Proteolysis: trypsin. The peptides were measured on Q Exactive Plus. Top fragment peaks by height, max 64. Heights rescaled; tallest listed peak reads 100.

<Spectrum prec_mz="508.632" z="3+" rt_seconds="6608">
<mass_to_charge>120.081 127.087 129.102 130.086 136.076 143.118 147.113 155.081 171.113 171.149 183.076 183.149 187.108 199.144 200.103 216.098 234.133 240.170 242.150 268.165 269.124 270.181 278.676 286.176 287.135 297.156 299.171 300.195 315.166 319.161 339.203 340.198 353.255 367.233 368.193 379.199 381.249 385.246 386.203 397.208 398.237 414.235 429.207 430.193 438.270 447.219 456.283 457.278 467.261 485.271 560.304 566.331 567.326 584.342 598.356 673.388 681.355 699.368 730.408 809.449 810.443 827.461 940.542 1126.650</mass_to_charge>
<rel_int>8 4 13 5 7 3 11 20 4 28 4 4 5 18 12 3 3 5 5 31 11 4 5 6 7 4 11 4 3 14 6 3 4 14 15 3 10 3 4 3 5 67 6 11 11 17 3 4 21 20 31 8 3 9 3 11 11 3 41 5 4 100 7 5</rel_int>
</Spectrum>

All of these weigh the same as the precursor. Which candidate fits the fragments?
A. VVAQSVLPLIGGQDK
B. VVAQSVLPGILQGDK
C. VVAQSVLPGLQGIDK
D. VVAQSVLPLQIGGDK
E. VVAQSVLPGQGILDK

Answer: B

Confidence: very high
Assigned peaks: {"147.113": "y1", "319.161": "y3", "447.219": "y4", "560.304": "y5", "673.388": "y6", "730.408": "y7", "827.461": "y8", "414.235": "y8 2+", "940.542": "y9", "1126.650": "y11", "199.144": "b2", "270.181": "b3", "398.237": "b4", "485.271": "b5", "584.342": "b6", "129.102": "y1-H2O", "130.086": "y1-NH3", "429.207": "y4-H2O", "430.193": "y4-NH3", "809.449": "y8-H2O", "810.443": "y8-NH3", "467.261": "b5-H2O", "566.331": "b6-H2O", "171.149": "a2", "457.278": "a5", "127.087": "int PG-CO", "143.118": "int VA-CO", "155.081": "int PG", "171.113": "int VA", "187.108": "int SV", "200.103": "int AQ", "216.098": "int QS", "242.150": "int LQ", "268.165": "int LPG", "269.124": "int AQS-H2O", "287.135": "int AQS", "297.156": "int QSV-H2O", "299.171": "int VAQ", "315.166": "int QSV", "367.233": "int VLPG", "381.249": "int LPGI", "386.203": "int VAQS"}